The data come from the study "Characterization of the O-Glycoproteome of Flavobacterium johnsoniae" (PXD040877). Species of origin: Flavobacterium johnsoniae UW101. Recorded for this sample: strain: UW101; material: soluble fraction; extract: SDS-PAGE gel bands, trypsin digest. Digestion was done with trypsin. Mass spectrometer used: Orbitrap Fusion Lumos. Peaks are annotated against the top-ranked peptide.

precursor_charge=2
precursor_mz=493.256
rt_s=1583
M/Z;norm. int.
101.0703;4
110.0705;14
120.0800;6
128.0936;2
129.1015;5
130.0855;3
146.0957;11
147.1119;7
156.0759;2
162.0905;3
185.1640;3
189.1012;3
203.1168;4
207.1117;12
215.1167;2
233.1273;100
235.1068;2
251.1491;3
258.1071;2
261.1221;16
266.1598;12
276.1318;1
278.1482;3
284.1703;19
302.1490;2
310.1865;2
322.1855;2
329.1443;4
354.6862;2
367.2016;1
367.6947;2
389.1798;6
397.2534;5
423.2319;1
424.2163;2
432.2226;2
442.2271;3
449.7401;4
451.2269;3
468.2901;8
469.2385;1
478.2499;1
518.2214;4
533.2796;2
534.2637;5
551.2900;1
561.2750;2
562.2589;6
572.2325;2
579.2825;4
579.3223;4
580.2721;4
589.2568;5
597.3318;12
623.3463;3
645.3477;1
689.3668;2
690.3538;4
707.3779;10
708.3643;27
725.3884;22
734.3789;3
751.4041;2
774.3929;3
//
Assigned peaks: y1 +K at 147.11, y2 +H at 284.17, y3 +L at 397.25, y4 +A at 468.29, y5 +E at 597.33, y6 +Q at 725.39, b2 +[Delta:H(2)C(2)]-SF at 261.12, b3 +Q at 389.18, b4 +E at 518.22, b5 +A at 589.26, y1-H2O at 129.10, y1-NH3 at 130.09, y2-H2O at 266.16, y5-H2O at 579.32, y6-H2O at 707.38, y6-NH3 at 708.36, y6-NH3^2 at 354.69, b5-NH3 at 572.23, a2 at 233.13, LH internal at 251.15, QE internal at 258.11, FQ internal at 276.13, ALH internal at 322.19, QEA internal at 329.14, QEAL internal at 442.23, EALH internal at 451.23, Q immonium at 101.07, H immonium at 110.07, F immonium at 120.08
Interpretation: [Delta:H(2)C(2)]-SFQEALHK
Confidence: 60%